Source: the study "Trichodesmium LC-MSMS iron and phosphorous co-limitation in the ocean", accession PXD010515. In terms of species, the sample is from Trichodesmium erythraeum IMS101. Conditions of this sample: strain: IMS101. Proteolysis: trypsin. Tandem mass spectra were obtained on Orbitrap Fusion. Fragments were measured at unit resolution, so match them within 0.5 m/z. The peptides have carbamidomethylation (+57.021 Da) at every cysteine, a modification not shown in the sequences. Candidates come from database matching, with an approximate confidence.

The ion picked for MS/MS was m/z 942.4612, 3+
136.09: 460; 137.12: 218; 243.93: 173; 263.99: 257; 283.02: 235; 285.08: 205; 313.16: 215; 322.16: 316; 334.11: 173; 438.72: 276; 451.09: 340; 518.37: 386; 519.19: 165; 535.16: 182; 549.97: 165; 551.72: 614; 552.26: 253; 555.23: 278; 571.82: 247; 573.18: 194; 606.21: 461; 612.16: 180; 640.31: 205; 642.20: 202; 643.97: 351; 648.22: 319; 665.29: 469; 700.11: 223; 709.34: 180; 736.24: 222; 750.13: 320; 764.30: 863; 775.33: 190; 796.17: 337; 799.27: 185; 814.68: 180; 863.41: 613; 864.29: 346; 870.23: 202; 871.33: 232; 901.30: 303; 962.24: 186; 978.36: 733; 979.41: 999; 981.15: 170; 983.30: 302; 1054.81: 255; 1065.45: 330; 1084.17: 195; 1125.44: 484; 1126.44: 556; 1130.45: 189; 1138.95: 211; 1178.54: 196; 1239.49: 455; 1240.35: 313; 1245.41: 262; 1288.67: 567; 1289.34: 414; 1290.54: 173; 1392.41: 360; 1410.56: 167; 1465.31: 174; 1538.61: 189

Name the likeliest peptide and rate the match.
1. YFQDEEAKDIVAQYFDVVLTEFR - 0.99

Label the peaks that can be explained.
  322.16 y2
  451.09 y3
  552.26 y4
  665.29 y5
  764.30 y6
  863.41 y7
  978.36 y8
  1125.44 y9
  1288.67 y10
  1126.44 b9
  1239.49 b10
  535.16 y4-NH3
  283.02 a2
  648.22 y5-NH3 or y16+++
  136.09 Y immonium
  864.29 y7 iso1
  1240.35 b10 iso1

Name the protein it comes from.
Phycobiliprotein ApcE (Tery_2210, Q112Y5), residues 221 to 243; it is shared, with other genes numbering 1.

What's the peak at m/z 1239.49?
At m/z 1239.49: b10, corresponding to the first 10 residues (YFQDEEAKDI), charge 1+.

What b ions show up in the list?
b9 and b10.

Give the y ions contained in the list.
y2, y3, y4, y5, y6, y7, y8, y9 and y10.